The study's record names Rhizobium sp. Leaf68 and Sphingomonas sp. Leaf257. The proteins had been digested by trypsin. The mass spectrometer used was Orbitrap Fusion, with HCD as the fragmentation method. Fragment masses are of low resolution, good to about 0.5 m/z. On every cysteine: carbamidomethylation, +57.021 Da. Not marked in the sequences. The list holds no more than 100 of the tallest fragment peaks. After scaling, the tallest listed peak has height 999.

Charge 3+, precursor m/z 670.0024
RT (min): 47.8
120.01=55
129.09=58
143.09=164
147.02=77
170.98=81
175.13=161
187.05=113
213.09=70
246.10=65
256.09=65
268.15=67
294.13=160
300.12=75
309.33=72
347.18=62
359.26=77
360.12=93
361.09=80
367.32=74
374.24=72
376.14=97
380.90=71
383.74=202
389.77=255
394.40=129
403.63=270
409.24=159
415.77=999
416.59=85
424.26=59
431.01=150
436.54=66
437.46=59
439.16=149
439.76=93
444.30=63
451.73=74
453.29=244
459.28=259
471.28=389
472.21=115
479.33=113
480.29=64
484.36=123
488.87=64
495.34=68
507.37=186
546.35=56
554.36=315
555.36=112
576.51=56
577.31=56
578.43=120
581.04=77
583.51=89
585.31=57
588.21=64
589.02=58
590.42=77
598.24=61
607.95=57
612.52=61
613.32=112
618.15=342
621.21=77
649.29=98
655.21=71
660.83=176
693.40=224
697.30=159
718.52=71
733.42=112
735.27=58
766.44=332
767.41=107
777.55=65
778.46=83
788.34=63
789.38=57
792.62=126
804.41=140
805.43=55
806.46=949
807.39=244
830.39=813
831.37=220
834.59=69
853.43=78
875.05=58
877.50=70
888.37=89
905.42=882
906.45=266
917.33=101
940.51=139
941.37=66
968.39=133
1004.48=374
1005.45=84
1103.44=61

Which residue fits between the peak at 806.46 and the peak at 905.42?
The residue matching the gap of 98.96 is valine (V), residue mass 99.07.

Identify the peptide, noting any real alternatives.
AGQHIADLVVSSPDM[Oxidation]PAQR
Reliability: 0.99
Could also be: none close

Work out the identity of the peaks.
[(129.09, "b2"), (175.13, "y1"), (347.18, "b7++"), (374.24, "y3"), (376.14, "b4-H2O"), (403.63, "b8++"), (415.77, "y7++"), (453.29, "b9++ or y4-H2O"), (459.28, "y8++"), (471.28, "y4"), (472.21, "y4 isotope"), (479.33, "a5"), (507.37, "b5"), (546.35, "b11++"), (578.43, "b6"), (618.15, "y5"), (693.40, "b7"), (733.42, "y6"), (778.46, "a8"), (806.46, "b8"), (807.39, "b8 isotope"), (830.39, "y7"), (831.37, "y7 isotope"), (853.43, "b17++"), (905.42, "b9"), (906.45, "b9 isotope"), (917.33, "y8"), (940.51, "y17++"), (1004.48, "y9"), (1005.45, "y9 isotope"), (1103.44, "y10")]

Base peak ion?
It is y7++ at m/z 415.77: the last 7 residues (PDMPAQR), charge 2+.

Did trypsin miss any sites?
Missed cleavages: none.

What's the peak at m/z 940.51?
m/z 940.51 is identified as y17++, representing the last 17 residues (QHIADLVVSSPDMPAQR), charge 2+.

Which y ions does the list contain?
y1, y3, y4, y5, y6, y7, y8, y9, y10 and y17.